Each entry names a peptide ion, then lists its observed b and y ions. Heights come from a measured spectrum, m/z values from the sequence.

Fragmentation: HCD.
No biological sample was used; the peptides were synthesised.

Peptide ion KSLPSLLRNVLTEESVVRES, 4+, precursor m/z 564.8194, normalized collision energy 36
106.050	15	y1
216.134	6	b2
245.635	2	y4(2+)
295.169	6	y5(2+)
329.218	12	b3
338.685	2	y6(2+)
391.194	32	y3
426.271	2	b4
441.610	3	b12(3+)
448.290	2	b8(2+)
490.262	100	y4
505.311	18	b9(2+)
513.303	2	b5
554.846	45	b10(2+)
589.330	31	y5
611.388	28	b11(2+)
626.387	1	b6
661.911	20	b12(2+)
676.362	54	y6
726.433	20	b13(2+)
790.954	9	b14(2+)
805.405	19	y7
834.470	5	b15(2+)
934.448	4	y8
1035.495	3	y9
1064.584	2	y19(2+)

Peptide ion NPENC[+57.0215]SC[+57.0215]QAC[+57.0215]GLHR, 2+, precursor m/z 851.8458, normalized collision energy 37
175.119	76	y1
212.103	49	b2
312.178	30	y2
341.146	41	b3
482.283	56	y4
642.314	67	y5
713.351	85	y6
841.410	36	y7
1001.440	65	y8
1088.472	100	y9
1248.503	69	y10
1362.546	77	y11

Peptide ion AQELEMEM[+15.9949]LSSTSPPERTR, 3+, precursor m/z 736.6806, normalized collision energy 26
175.119	2	y1
200.103	38	b2
329.146	22	b3
378.212	3	y6(2+)
421.728	1	y7(2+)
442.230	4	b4
472.251	1	y8(2+)
515.767	3	y9(2+)
559.283	6	y10(2+)
571.272	3	b5
615.826	4	y11(2+)
689.343	9	y12(2+)
753.865	17	y13(2+)
755.416	2	y6
819.385	35	y14(2+)
883.906	55	y15(2+)
940.448	49	y16(2+)
1004.969	100	y17(2+)

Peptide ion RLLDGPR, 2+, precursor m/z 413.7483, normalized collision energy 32
175.119	17	y1
249.655	1	b4(2+)
270.192	2	b2
272.172	2	y2
278.166	1	b5(2+)
326.692	1	b6(2+)
329.193	100	y3
335.698	1	y6(2+)
383.277	6	b3
444.220	3	y4
498.303	68	b4
555.325	14	b5
557.304	7	y5
652.378	3	b6
670.388	11	y6

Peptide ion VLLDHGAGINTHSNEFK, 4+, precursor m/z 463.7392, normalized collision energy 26
147.113	4	y1
213.160	11	b2
294.181	11	y2
381.182	3	y6(2+)
431.706	2	y7(2+)
439.230	1	b13(3+)
471.229	18	y13(3+)
488.728	2	y8(2+)
509.571	11	y14(3+)
537.267	1	y4
547.266	100	y15(3+)
573.781	3	y10(2+)
584.960	68	y16(3+)
609.299	4	y11(2+)
624.299	7	y5
637.810	12	y12(2+)
706.339	4	y13(2+)
761.358	3	y6
763.853	5	y14(2+)
779.884	1	b15(2+)
862.405	1	y7
976.448	1	y8

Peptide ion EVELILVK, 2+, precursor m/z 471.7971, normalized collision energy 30
147.113	51	y1
229.118	18	b2
236.678	2	y4(2+)
246.181	64	y2
358.161	4	b3
359.265	100	y3
407.276	1	y7(2+)
471.245	2	b4
472.349	68	y4
584.329	1	b5
585.433	53	y5
714.476	86	y6
813.544	4	y7